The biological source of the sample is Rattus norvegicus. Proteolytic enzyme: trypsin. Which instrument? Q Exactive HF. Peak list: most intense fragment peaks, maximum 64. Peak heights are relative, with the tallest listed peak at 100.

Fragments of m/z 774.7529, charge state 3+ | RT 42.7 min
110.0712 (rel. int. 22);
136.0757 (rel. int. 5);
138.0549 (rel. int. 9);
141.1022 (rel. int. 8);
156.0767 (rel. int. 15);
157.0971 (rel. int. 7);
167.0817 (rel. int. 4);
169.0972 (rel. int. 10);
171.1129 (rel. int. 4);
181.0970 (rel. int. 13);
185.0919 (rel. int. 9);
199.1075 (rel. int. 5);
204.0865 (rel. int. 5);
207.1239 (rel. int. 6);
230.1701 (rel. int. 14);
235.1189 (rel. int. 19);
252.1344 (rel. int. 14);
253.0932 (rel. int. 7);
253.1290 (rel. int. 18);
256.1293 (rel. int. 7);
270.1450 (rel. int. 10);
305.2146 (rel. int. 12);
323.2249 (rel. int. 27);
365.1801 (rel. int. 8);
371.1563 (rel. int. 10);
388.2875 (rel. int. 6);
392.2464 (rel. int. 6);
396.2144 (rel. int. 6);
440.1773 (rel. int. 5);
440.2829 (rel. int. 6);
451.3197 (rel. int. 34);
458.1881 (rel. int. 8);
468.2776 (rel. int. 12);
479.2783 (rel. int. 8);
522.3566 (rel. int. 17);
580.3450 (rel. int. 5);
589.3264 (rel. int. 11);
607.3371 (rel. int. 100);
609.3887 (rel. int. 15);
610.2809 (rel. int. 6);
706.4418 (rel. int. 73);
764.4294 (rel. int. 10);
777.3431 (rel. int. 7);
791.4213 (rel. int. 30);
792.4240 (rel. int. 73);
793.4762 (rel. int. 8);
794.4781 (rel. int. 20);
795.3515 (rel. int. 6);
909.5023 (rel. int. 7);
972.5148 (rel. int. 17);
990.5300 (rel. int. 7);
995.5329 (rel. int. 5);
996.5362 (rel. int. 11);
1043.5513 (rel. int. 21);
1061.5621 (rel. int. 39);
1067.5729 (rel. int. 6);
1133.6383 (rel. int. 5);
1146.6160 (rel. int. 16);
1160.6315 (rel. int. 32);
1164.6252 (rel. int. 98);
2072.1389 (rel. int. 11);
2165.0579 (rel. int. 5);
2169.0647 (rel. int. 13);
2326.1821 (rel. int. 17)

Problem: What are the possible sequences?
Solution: (tmtpro)-SSQPSPTAVPASDSPSAK(tmtpro)
Chance of being right: 99%
Other possibilities: nothing close

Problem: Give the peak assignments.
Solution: 451.3197 is y1 | 522.3566 is y2 | 609.3887 is y3 | 706.4418 is y4 | 793.4762 is y5 | 995.5329 is y7 | 392.2464 is b1 | 479.2783 is b2 | 607.3371 is b3 | 791.4213 is b5 | 589.3264 is b3-H2O | 252.1344 is PTA-H2O internal | 256.1293 is PAS internal | 270.1450 is PTA internal | 371.1563 is PASD internal | 458.1881 is PASDS internal | 305.2146 is cleaved tag

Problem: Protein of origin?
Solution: MAP7 domain-containing protein 1 (Map7d1, A0A8I5ZM56), residues 114 to 131.

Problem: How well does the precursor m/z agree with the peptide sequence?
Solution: The calculated m/z equals 774.7526; accordingly, the error equals +0.4 ppm.

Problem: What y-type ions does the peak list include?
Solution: y1, y2, y3, y4, y5 and y7.

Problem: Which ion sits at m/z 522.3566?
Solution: Assignment for m/z 522.3566: y2, i.e. the last 2 residues (AK), charge 1+.